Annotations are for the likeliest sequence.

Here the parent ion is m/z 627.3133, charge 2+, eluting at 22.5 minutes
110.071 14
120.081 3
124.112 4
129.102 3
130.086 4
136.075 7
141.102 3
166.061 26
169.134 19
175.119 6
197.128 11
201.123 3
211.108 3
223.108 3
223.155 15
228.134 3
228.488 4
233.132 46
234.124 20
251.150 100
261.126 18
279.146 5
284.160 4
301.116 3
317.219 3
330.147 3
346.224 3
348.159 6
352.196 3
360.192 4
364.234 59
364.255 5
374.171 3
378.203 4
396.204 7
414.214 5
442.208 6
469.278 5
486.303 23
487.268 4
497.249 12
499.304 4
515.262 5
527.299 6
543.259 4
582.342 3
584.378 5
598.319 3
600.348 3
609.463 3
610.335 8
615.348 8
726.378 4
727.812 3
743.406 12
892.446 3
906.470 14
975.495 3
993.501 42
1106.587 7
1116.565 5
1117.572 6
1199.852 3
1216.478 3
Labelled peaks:
- 486.303: y(4)
- 615.348: y(5)
- 743.406: y(6)
- 906.470: y(7)
- 993.501: y(8)
- 497.249: y(8)^2+
- 1106.587: y(9)
- 261.126: b(2)
- 348.159: b(3)
- 469.278: y(4)-NH3
- 598.319: y(5)-NH3
- 726.378: y(6)-NH3
- 975.495: y(8)-H2O
- 197.128: b(2)-CH4SO
- 284.160: b(3)-CH4SO
- 330.147: b(3)-H2O
- 233.132: a(2)
- 136.075: Imm-Y
Hits:
* M(+15.99)LSYQEPLRT (0.99)
Elemental formula: C54H88N14O18S
Monoisotopic mass: 1252.6122 Da
Measured neutral mass: 1252.612 Da

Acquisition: The protein sample was treated with trypsin for digestion. Run on Q Exactive.